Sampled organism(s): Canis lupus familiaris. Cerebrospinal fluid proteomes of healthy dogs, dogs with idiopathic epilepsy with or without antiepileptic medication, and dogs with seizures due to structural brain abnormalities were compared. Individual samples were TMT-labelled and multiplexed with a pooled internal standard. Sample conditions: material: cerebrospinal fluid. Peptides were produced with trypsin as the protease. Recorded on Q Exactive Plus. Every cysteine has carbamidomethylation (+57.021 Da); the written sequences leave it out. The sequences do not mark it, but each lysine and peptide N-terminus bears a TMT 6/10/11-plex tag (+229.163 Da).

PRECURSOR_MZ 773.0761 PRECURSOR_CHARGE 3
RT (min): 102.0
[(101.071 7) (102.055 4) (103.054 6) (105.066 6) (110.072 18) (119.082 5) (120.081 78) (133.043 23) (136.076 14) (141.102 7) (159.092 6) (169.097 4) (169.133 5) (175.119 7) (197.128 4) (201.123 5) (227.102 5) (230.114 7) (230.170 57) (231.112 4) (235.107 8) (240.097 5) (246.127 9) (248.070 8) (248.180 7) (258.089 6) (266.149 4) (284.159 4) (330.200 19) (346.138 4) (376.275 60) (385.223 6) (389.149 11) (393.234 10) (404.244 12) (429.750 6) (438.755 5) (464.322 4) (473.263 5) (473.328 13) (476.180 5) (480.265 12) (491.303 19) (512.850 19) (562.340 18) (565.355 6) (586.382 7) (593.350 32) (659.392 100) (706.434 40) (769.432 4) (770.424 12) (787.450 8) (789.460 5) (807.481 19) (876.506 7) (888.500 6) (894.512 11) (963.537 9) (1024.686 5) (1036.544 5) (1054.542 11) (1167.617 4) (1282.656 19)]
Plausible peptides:
- YSIITSCLDFTQPADK (firm, 99%)
Explained intensity: 74%
Cleavages seen: 14 of 15
Measured neutral mass: 2316.206 Da
Termini: one end was not made by the enzyme
Order not fixed by the main ion series: L8-D9
Ions assigned: 659.39 -> y4, 120.08 -> Imm-F, 376.28 -> y1, 230.17 -> tag ion, 706.43 -> b4, 593.35 -> b3, 133.04 -> Imm-C(cam), 807.48 -> b5, 491.30 -> y2, 1282.66 -> b9, 330.20 -> y4++, 562.34 -> y3, 136.08 -> Imm-Y, 480.27 -> b2, 770.42 -> y5-NH3, 389.15 -> internal CLD, 1054.54 -> b7, 894.51 -> b6, 393.23 -> b1, 787.45 -> y5, 248.07 -> internal SC, 141.10 -> internal PA-CO, 101.07 -> Imm-Q, 876.51 -> b6-H2O, 230.11 -> internal TQ, 565.36 -> a3, 385.22 -> y5-H2O++, 888.50 -> y6, 476.18 -> internal SCLD, 201.12 -> internal SI, 169.10 -> internal PA